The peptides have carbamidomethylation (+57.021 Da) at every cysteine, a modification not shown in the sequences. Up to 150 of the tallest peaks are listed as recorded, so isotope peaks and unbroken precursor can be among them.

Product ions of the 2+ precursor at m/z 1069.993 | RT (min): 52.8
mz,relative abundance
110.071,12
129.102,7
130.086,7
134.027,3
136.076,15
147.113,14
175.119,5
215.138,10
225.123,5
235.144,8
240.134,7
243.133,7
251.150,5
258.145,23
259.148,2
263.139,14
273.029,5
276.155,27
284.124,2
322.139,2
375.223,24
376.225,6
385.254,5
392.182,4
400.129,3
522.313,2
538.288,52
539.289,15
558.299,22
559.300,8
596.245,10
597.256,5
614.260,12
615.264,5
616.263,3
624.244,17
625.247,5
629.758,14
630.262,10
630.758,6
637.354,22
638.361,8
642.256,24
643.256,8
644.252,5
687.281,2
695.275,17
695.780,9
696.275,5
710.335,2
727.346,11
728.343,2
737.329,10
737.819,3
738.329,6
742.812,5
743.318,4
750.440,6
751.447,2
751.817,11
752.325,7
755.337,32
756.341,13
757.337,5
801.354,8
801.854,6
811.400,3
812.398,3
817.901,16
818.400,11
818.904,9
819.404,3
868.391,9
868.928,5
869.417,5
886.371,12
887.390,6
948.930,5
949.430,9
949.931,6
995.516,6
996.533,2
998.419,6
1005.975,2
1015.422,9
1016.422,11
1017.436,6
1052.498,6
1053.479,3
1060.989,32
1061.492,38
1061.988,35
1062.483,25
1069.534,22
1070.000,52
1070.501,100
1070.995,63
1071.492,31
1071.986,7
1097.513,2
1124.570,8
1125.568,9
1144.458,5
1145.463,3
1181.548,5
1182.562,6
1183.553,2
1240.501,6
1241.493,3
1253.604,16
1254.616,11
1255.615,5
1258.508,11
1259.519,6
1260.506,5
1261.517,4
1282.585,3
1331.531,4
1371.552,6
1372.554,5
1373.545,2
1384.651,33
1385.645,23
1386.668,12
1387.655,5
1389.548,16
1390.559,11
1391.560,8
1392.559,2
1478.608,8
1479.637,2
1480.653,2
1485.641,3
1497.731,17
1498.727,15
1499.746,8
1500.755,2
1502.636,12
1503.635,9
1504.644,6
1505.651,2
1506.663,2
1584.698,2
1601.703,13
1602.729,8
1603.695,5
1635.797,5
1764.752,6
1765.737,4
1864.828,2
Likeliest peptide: ELCTHLMEEN(deam)MIVYVEK 0.99
Explained intensity: 58%
Bond coverage: 8 of 16
Protein match: NAD kinase (NADK, O95544)
Organism: Homo sapiens
Measured neutral mass: 2137.971 Da
Order not shown by the fragments: E1-L2, C3-N10
Assigned peaks: 110.071: imm(H), 129.102: y1-H2O, 130.086: y1-NH3, 136.076: imm(Y), 147.113: y1, 215.138: a2, 225.123: b2-H2O, 235.144: int VY-CO, 243.133: b2, 251.150: int HL, 258.145: y2-H2O, 259.148: y2-H2O iso1, 263.139: int VY, 276.155: y2, 375.223: y3, 376.225: int IVY, 392.182: int YVE, 538.288: y4, 539.289: y4 iso1, 629.758: b10^2+, 630.262: b10^2+ iso1, 630.758: b10^2+ iso2, 637.354: y5, 638.361: y5 iso1, 695.275: b11^2+, 695.780: b11^2+ iso1, 696.275: b11^2+ iso2, 742.812: b12-H2O^2+, 743.318: b12-H2O^2+ iso1, 750.440: y6, 751.447: y6 iso1, 751.817: b12^2+, 752.325: b12^2+ iso1, 801.354: b13^2+, 801.854: b13^2+ iso1, 948.930: y15^2+, 949.430: y15^2+ iso1, 949.931: y15^2+ iso2, 1060.989: p-H2O^2+, 1061.492: p-H2O^2+ iso1, 1061.988: p-H2O^2+ iso2, 1062.483: p-H2O^2+ iso3, 1070.000: p^2+, 1070.501: p^2+ iso1, 1070.995: p^2+ iso2, 1071.492: p^2+ iso3, 1240.501: b10-H2O, 1241.493: b10-H2O iso1, 1258.508: b10, 1259.519: b10 iso1, 1389.548: b11, 1390.559: b11 iso1, 1391.560: b11 iso2, 1392.559: b11 iso3, 1502.636: b12, 1503.635: b12 iso1, 1504.644: b12 iso2, 1505.651: b12 iso3, 1601.703: b13, 1764.752: b14

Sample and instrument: Sample organism: Homo sapiens. Protein digestion was performed with trypsin. Note that fragmentation was by HCD.